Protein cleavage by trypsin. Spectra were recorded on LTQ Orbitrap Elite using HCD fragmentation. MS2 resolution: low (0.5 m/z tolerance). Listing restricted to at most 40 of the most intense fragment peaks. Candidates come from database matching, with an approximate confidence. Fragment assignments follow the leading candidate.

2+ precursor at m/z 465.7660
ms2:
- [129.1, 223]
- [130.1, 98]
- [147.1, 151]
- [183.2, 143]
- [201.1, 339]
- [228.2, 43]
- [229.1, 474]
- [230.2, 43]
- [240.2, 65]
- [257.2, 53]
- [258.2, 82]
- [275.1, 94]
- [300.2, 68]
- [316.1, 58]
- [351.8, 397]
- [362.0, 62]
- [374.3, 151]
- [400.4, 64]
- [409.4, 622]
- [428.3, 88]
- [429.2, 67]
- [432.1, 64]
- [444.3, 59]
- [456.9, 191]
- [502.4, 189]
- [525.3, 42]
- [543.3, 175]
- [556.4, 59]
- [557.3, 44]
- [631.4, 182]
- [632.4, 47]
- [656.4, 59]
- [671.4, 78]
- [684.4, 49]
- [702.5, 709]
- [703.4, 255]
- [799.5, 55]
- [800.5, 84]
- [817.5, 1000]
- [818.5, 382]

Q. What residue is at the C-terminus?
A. K (lysine).

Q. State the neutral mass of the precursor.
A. Applying (m/z − 1.00728) × 2 yields 929.517 Da.

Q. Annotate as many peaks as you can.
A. 147.1 = y1, 275.1 = y2, 374.3 = y3, 502.4 = y4, 631.4 = y5, 316.1 = y5++, 702.5 = y6, 351.8 = y6++, 817.5 = y7, 409.4 = y7++, 229.1 = b2, 300.2 = b3, 429.2 = b4, 557.3 = b5, 656.4 = b6, 129.1 = y1-H2O, 257.2 = y2-H2O, 258.2 = y2-NH3, 684.4 = y6-H2O, 799.5 = y7-H2O, 800.5 = y7-NH3, 201.1 = a2, 456.9 = p-H2O++, 632.4 = y5 M+1, 703.4 = y6 M+1, 818.5 = y7 M+1

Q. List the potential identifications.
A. IDAEKVQK
Probability: 99%

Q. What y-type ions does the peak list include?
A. y1, y2, y3, y4, y5, y6 and y7.

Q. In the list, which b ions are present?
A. b2, b3, b4, b5 and b6.